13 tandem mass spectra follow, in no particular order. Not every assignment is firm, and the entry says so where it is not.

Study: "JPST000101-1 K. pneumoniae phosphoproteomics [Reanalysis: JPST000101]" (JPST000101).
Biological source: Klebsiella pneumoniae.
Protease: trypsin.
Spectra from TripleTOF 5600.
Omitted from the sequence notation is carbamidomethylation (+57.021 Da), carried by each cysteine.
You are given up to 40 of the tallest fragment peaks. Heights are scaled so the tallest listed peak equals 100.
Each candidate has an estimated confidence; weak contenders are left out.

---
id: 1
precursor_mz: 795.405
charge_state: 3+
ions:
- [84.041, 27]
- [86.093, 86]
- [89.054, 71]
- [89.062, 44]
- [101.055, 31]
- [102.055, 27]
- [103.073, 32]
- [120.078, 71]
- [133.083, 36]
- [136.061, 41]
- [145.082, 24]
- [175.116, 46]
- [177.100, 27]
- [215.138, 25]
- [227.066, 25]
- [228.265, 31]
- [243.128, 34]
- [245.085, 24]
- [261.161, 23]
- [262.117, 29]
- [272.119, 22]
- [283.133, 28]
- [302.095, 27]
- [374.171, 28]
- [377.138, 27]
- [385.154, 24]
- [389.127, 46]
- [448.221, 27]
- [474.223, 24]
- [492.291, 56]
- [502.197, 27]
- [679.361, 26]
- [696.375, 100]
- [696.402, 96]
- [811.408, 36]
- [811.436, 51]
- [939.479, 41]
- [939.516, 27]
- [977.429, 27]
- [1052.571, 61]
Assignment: SGEDIFGDGVLEILQDGFGFLR
Match probability: 0.90
Marked peaks:
* 175.116 = y(1)
* 492.291 = y(4)
* 696.375 = y(6)
* 811.408 = y(7)
* 939.479 = y(8)
* 1052.571 = y(9)
* 389.127 = b(4)
* 977.429 = b(10)
* 679.361 = y(6)-NH3
* 262.117 = internal GFG
* 302.095 = internal GED
* 102.055 = Imm-E
* 120.078 = Imm-F

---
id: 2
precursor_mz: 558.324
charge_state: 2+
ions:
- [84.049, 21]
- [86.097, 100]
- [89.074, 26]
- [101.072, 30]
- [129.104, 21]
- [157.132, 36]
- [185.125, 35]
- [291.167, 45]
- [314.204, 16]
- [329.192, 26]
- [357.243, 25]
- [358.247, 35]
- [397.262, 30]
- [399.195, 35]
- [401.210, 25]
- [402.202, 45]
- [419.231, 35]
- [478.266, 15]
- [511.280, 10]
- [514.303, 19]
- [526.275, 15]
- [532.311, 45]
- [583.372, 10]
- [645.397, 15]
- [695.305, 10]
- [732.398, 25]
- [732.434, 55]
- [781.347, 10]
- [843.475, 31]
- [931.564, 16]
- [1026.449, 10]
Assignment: LAAQSLIQSGK
Match probability: 0.99
Marked peaks:
* 291.167 = y(3)
* 419.231 = y(4)
* 532.311 = y(5)
* 645.397 = y(6)
* 732.434 = y(7)
* 185.125 = b(2)
* 129.104 = y(1)-H2O
* 401.210 = y(4)-H2O
* 402.202 = y(4)-NH3
* 514.303 = y(5)-H2O
* 157.132 = a(2)
* 86.097 = Imm-L/I
* 101.072 = Imm-Q

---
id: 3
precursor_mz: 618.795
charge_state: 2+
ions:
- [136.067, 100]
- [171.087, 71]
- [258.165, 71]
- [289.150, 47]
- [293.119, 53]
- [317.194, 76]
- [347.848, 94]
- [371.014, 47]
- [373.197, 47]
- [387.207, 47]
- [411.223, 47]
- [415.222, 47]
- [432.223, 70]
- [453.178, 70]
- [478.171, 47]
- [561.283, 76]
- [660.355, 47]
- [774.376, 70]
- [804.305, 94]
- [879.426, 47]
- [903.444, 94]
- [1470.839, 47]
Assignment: VAYENVEDAAR
Match probability: 0.90
Marked peaks:
* 317.194 = y(3)
* 432.223 = y(4)
* 774.376 = y(7)

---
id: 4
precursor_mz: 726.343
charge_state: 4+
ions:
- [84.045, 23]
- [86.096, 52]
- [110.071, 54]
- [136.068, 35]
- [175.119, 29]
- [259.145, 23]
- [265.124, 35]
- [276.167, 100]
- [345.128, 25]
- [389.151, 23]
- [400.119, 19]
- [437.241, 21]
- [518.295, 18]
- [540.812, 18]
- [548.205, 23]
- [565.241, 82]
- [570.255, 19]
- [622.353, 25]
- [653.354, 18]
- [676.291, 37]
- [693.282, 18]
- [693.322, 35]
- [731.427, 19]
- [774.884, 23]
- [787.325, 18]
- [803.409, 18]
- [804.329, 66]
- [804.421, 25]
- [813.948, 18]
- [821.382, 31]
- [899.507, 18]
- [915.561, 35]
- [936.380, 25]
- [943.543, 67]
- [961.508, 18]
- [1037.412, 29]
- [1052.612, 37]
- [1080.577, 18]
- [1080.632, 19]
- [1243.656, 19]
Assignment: EPIPVRPTAHYTM(+15.99)GGIETDQQCETR
Match probability: 0.90
Marked peaks:
* 175.119 = y(1)
* 276.167 = y(2)
* 565.241 = y(4)
* 936.380 = y(7)
* 437.241 = b(4)
* 804.329 = y(6)-NH3
* 518.295 = b(5)-H2O
* 943.543 = b(9)-H2O
* 1243.656 = b(11)-H2O
* 774.884 = b(14)-H2O++
* 84.045 = Imm-E-H2O
* 86.096 = Imm-L/I
* 110.071 = Imm-H

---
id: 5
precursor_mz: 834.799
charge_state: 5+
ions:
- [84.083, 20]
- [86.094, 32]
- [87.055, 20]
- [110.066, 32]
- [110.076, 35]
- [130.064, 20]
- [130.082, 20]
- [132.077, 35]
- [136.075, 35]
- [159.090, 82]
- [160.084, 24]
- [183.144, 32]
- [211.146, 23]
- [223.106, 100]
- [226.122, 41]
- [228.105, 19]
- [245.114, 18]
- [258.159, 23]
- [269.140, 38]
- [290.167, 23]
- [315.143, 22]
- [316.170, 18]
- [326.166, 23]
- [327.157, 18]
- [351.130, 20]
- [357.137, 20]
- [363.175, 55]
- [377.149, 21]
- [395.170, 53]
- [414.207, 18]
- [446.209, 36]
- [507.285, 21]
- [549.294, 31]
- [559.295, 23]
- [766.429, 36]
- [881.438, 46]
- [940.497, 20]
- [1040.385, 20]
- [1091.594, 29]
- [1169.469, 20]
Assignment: SYPQHTIITEESGEHAGEEQDVQWVIDPLDGTTNFVK
Match probability: 0.60
Marked peaks:
* 507.285 = y(4)
* 881.438 = y(8)
* 1091.594 = y(10)
* 414.207 = b(7)++
* 940.497 = b(8)
* 223.106 = a(2)
* 395.170 = internal GEHA
* 86.094 = Imm-L/I
* 87.055 = Imm-N
* 136.075 = Imm-Y
* 159.090 = Imm-W

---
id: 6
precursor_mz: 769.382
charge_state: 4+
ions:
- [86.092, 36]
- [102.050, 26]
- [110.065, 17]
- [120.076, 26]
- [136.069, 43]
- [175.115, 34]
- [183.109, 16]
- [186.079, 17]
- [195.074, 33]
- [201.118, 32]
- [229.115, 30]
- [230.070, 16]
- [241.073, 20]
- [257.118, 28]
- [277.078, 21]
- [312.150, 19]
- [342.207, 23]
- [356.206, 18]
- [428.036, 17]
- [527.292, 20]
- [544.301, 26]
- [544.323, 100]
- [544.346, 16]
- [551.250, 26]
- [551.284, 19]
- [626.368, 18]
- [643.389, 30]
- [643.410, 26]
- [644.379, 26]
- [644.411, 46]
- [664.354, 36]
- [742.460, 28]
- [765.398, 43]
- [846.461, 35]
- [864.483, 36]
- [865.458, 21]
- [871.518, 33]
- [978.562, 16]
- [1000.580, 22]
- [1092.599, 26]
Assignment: AGIDHGLTVIDTAEM(+15.99)YADGGAEEVVGQAIR
Match probability: 0.60
Marked peaks:
* 544.323 = y(5)
* 643.389 = y(6)
* 742.460 = y(7)
* 551.250 = b(6)
* 664.354 = b(7)
* 765.398 = b(8)
* 342.207 = y(3)-NH3
* 527.292 = y(5)-NH3
* 626.368 = y(6)-NH3
* 846.461 = b(9)-H2O

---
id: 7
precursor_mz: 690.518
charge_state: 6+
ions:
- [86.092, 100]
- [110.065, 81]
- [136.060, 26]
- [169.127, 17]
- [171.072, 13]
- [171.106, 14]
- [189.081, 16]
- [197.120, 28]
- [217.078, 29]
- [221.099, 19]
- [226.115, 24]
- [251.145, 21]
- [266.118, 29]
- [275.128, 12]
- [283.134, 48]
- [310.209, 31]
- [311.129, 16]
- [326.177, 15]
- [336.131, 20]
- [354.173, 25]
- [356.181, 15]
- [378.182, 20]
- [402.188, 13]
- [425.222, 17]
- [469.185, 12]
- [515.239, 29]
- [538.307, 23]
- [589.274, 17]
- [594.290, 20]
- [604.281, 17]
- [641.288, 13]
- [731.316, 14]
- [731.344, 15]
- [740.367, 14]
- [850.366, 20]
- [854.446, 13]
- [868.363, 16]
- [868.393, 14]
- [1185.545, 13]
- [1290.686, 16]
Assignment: TDVPQGAAILGAISGAHHVHQMAEHYGVPVILHTDHCAK
Match probability: 0.60
Marked peaks:
* 378.182 = y(3)
* 515.239 = y(4)
* 731.316 = y(6)
* 868.363 = y(7)
* 1290.686 = y(11)
* 217.078 = b(2)
* 740.367 = b(8)
* 850.366 = y(7)-H2O

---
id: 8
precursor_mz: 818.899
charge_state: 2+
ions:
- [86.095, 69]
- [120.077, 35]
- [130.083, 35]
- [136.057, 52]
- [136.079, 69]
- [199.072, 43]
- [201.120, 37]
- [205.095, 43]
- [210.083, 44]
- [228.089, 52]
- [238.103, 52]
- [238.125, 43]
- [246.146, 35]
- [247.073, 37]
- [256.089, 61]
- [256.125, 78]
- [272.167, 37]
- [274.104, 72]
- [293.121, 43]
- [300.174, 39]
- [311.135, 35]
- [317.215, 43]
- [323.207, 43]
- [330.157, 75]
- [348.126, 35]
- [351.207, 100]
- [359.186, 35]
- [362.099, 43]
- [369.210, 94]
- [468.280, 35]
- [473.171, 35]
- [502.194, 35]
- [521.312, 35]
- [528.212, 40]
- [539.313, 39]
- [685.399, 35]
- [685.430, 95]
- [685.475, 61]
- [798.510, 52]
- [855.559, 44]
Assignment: DGTMDDFGIPASIVAK
Match probability: 0.90
Marked peaks:
* 317.215 = y(3)
* 685.430 = y(7)
* 798.510 = y(8)
* 274.104 = b(3)
* 201.120 = y(2)-NH3
* 256.089 = b(3)-H2O
* 362.099 = internal MDD
* 468.280 = internal PASIV
* 86.095 = Imm-L/I

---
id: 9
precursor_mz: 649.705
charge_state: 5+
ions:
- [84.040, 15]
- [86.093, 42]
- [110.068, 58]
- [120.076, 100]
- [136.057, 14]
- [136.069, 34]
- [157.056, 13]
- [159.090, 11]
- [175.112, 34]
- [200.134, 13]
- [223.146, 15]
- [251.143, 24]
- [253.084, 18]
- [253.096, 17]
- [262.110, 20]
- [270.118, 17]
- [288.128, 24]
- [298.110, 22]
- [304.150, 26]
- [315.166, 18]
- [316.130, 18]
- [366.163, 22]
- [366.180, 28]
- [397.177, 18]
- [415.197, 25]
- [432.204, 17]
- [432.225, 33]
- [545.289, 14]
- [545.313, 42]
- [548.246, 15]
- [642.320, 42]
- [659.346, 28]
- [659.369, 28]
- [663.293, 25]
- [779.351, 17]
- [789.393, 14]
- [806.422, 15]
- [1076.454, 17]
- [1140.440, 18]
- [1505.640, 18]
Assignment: EWLHDSQM(+15.99)DLHDIHIGYSSGTFNLQER
Match probability: 0.60
Marked peaks:
* 432.225 = y(3)
* 545.313 = y(4)
* 659.346 = y(5)
* 806.422 = y(6)
* 316.130 = b(2)
* 415.197 = y(3)-NH3
* 642.320 = y(5)-NH3
* 789.393 = y(6)-NH3
* 663.293 = b(5)-H2O
* 1140.440 = b(9)-H2O
* 1505.640 = b(12)-H2O
* 366.180 = internal LHD
* 159.090 = Imm-W

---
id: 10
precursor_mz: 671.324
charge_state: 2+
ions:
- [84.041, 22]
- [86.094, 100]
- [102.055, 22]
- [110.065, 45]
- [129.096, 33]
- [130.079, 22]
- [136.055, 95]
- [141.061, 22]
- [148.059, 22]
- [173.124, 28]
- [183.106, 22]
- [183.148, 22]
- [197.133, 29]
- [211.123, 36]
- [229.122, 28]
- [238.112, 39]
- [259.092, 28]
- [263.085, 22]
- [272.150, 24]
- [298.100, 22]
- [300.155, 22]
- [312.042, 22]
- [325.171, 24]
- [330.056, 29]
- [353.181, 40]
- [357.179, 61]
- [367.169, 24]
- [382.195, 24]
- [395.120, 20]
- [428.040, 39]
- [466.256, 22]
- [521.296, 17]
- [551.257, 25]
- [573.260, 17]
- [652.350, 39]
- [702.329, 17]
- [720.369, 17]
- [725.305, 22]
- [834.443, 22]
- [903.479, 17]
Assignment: LENWPPASIADE
Match probability: 0.90
Marked peaks:
* 148.059 = y(1)
* 263.085 = y(2)
* 702.329 = y(7)
* 357.179 = b(3)
* 86.094 = Imm-L/I
* 102.055 = Imm-E

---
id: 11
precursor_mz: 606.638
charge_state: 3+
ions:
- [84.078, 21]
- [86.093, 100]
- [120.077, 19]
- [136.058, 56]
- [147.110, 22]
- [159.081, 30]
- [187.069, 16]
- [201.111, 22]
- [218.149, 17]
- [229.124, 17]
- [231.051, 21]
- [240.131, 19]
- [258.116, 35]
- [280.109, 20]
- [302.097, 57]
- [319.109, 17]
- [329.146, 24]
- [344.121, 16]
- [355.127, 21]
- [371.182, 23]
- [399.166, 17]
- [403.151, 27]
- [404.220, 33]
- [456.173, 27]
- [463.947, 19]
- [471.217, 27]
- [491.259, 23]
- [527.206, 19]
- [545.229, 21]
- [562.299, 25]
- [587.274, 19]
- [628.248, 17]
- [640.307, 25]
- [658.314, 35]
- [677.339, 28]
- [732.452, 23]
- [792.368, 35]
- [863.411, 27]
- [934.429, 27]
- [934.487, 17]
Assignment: LTDDAAALLAADDASWAK
Match probability: 0.90
Marked peaks:
* 218.149 = y(2)
* 491.259 = y(4)
* 562.299 = y(5)
* 677.339 = y(6)
* 934.429 = y(9)
* 587.274 = b(6)
* 658.314 = b(7)
* 302.097 = internal DDA
* 329.146 = internal DAAA
* 86.093 = Imm-L/I

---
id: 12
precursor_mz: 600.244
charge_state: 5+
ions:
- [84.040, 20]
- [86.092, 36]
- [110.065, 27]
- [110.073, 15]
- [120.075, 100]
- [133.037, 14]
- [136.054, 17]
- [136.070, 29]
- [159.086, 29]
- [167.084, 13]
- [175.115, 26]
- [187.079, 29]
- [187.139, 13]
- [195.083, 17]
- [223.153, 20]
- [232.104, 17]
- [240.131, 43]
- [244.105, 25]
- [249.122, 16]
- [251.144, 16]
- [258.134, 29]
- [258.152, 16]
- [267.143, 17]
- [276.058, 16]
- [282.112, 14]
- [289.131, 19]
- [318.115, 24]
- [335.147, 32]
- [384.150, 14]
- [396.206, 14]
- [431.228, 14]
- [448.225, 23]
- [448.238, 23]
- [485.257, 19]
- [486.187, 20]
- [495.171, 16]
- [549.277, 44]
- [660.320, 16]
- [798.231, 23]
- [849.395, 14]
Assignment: ASVAWFFEGCGHCDYCNSGNETLCR
Match probability: 0.60
Marked peaks:
* 335.147 = y(2)
* 448.238 = y(3)
* 549.277 = y(4)
* 849.395 = y(7)
* 660.320 = y(5)-H2O
* 240.131 = b(3)-H2O
* 110.073 = Imm-H

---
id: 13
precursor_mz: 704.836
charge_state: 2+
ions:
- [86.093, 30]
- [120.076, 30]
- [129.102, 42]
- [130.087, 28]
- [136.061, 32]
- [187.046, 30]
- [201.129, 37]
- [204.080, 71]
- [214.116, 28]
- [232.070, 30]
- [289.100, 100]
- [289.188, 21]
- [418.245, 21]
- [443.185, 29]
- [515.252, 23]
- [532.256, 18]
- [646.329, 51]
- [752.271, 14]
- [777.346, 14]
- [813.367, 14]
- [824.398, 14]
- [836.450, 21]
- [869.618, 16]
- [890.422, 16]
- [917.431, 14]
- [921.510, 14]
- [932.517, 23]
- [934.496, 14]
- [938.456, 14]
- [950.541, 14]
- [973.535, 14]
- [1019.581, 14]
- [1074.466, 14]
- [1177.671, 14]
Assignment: CAGFNNVDLEAAK
Match probability: 0.90
Marked peaks:
* 289.188 = y(3)
* 646.329 = y(6)
* 289.100 = b(3)
* 129.102 = y(1)-H2O
* 130.087 = y(1)-NH3
* 204.080 = a(2)
* 443.185 = internal NNVD
* 86.093 = Imm-L/I